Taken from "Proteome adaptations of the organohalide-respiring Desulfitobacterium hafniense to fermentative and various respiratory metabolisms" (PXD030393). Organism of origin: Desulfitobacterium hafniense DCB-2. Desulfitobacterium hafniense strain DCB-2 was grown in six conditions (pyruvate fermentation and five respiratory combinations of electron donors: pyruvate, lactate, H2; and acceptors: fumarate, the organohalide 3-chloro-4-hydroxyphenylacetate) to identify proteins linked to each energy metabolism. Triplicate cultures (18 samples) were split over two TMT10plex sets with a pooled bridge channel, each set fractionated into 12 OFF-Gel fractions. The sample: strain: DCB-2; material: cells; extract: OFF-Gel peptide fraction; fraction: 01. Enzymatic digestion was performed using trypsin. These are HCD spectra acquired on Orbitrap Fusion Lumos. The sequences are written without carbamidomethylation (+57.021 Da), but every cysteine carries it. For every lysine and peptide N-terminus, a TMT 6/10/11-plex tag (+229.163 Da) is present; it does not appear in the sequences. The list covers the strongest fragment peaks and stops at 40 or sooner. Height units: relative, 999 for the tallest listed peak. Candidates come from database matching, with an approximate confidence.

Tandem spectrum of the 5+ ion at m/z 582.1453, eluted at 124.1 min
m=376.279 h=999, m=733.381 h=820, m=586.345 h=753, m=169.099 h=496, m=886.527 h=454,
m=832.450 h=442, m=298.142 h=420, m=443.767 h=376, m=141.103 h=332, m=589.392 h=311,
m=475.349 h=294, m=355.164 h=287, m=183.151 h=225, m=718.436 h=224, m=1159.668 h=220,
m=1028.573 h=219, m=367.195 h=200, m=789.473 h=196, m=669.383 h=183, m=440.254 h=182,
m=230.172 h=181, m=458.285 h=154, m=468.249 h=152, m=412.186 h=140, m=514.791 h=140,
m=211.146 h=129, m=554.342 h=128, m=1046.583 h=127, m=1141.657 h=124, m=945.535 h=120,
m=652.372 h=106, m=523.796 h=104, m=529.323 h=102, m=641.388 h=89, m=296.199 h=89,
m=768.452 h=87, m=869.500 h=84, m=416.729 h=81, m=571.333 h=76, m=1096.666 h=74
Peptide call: LDAGM[Oxidation]VLTLPAEGLLAPLPAENVK
Posterior probability: 99%
Other possibilities: -
Mass error: +10.2 ppm
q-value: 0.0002
Measured neutral mass: 2905.690 Da
Residues the ladder does not order: L1-D2, P10-A16, P17-L18
Peak annotations:
m=376.279 h=999 y1, m=733.381 h=820 b5, m=586.345 h=753 b4, m=169.099 h=496 internal-PA, m=886.527 h=454 y6,
m=832.450 h=442 b6, m=298.142 h=420 internal-PAE, m=443.767 h=376 y6^2, m=141.103 h=332 internal-PA-28, m=589.392 h=311 y3,
m=475.349 h=294 y2, m=355.164 h=287 internal-PAEG, m=183.151 h=225 internal-LP-28, m=718.436 h=224 y4, m=1159.668 h=220 b9,
m=1028.573 h=219 b8-18, m=367.195 h=200 ?, m=789.473 h=196 y5, m=669.383 h=183 b5-64, m=440.254 h=182 ?,
m=230.172 h=181 whole tag, m=458.285 h=154 b2, m=468.249 h=152 internal-PAEGL, m=412.186 h=140 internal-PAEN, m=514.791 h=140 ?,
m=211.146 h=129 internal-LP, m=554.342 h=128 ?, m=1046.583 h=127 b8, m=1141.657 h=124 b9-18, m=945.535 h=120 b7,
m=652.372 h=106 ?, m=523.796 h=104 ?, m=529.323 h=102 b3, m=641.388 h=89 ?, m=296.199 h=89 ?,
m=768.452 h=87 b6-64, m=869.500 h=84 y6-17, m=416.729 h=81 ?, m=571.333 h=76 ?, m=1096.666 h=74 y8